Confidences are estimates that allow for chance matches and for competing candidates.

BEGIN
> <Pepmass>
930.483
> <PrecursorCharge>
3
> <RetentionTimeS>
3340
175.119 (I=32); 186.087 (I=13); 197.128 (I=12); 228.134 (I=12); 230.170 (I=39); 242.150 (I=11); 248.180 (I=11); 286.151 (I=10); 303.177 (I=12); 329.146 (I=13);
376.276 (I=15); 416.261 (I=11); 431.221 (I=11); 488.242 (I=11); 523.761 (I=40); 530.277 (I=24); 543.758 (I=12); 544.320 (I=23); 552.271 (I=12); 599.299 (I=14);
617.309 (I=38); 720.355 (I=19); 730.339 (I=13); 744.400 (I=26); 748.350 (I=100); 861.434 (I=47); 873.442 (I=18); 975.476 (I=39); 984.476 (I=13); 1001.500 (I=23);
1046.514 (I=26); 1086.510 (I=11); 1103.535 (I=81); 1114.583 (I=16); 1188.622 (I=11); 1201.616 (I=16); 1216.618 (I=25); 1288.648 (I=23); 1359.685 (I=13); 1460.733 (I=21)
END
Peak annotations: 175.12 -> y(1)+ +R | 303.18 -> y(2)+ +Q | 416.26 -> y(3)+ +L | 544.32 -> y(4)+ +Q | 744.40 -> y(6)+ +AE | 873.44 -> y(7)+ +E | 1001.50 -> y(8)+ +Q | 1114.58 -> y(9)+ +L | 1201.62 -> y(10)+ +S | 1288.65 -> y(11)+ +S | 1359.69 -> y(12)+ +A | 1460.73 -> y(13)+ +T | 530.28 -> b(3)+ +(+229.16)-NGE | 617.31 -> b(4)+ +S | 748.35 -> b(5)+ +M | 861.43 -> b(6)+ +L | 975.48 -> b(7)+ +N | 1046.51 -> b(8)+ +A | 1103.54 -> b(9)+ +G | 1216.62 -> b(10)+ +L | 286.15 -> y(2)-NH3+ | 984.48 -> y(8)-NH3+ | 599.30 -> b(4)-H2O+ | 730.34 -> b(5)-H2O+ | 1086.51 -> b(9)-NH3+ | 720.36 -> a(5)+ | 1188.62 -> a(10)+ | 186.09 -> int NA | 228.13 -> int LN | 242.15 -> int LQ | 329.15 -> int QEA | 230.17 -> tag ion
Hits:
  (+229.16)-NGESMLNAGLITASSLQEAEQLQR | confident
Mods: a TMT 6/10/11-plex tag on the N-terminus | Elemental formula: C113[13C]4H198N33[15N]O42S | Monoisotopic mass: 2788.4228 Da | Intensity explained: 87% | Cleavages seen: 20 of 23 | Protein match: Triple functional domain protein (Trio, F1M0Z1) | Organism: Rattus norvegicus | Observed mass: 2788.427 Da | Order not shown by the fragments: N1-E3, A19-E20

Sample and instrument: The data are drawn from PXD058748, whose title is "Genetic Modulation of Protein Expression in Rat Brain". The biological material was derived from Rattus norvegicus. Sample details: material: whole brain. Proteolytic enzyme: trypsin. Instrument = Orbitrap Fusion; fragmentation = HCD.